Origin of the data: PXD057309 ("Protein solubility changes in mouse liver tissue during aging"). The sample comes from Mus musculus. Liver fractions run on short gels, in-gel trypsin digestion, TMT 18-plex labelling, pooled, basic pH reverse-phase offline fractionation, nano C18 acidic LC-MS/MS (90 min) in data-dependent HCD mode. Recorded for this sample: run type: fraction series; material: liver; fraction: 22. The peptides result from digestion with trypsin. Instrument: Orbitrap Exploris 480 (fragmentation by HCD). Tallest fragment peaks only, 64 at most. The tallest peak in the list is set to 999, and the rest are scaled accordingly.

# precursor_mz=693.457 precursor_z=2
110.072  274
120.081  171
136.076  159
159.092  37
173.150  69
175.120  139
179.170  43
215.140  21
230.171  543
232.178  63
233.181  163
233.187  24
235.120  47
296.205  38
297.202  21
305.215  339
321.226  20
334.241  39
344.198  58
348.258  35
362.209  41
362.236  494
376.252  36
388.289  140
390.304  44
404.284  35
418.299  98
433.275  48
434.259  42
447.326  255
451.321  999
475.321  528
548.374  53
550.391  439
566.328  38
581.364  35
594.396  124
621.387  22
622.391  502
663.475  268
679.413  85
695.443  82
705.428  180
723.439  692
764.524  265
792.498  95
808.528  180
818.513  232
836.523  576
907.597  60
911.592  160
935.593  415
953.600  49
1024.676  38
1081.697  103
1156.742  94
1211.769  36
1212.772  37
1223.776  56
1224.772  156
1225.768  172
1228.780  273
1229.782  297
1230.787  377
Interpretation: [TMTpro]-GLFTLVK[TMTpro]
Chance of being right: 99%
Molecular formula: C54[13C]14H114N10[15N]4O15; Theoretical neutral mass: 1384.8939 Da; Backbone bonds with an ion: 6 of 6; Protein: Rab GTPase-activating protein 1-like (Rabgap1l, A6H6A9); Observed mass: 1384.899 Da; Order not fixed by the main ion series: none
Peaks accounted for:
110.072  274 [?]
120.081  171 [imm F]
136.076  159 [?]
159.092  37 [?]
173.150  69 [?]
175.120  139 [?]
179.170  43 [?]
215.140  21 [int. TL]
230.171  543 [?]
232.178  63 [?]
233.181  163 [?]
233.187  24 [?]
235.120  47 [?]
296.205  38 [?]
297.202  21 [?]
305.215  339 [whole tag]
321.226  20 [?]
334.241  39 [a1]
344.198  58 [int. LFT-H2O]
348.258  35 [?]
362.209  41 [int. LFT]
362.236  494 [b1]
376.252  36 [?]
388.289  140 [?]
390.304  44 [?]
404.284  35 [?]
418.299  98 [?]
433.275  48 [?]
434.259  42 [?]
447.326  255 [a2]
451.321  999 [y1]
475.321  528 [b2]
548.374  53 [?]
550.391  439 [y2]
566.328  38 [?]
581.364  35 [?]
594.396  124 [a3]
621.387  22 [?]
622.391  502 [b3]
663.475  268 [y3]
679.413  85 [?]
695.443  82 [a4]
705.428  180 [b4-H2O]
723.439  692 [b4]
764.524  265 [y4]
792.498  95 [?]
808.528  180 [a5]
818.513  232 [b5-H2O]
836.523  576 [b5]
907.597  60 [a6]
911.592  160 [y5]
935.593  415 [b6]
953.600  49 [?]
1024.676  38 [y6]
1081.697  103 [?]
1156.742  94 [?]
1211.769  36 [?]
1212.772  37 [?]
1223.776  56 [?]
1224.772  156 [?]
1225.768  172 [?]
1228.780  273 [?]
1229.782  297 [?]
1230.787  377 [?]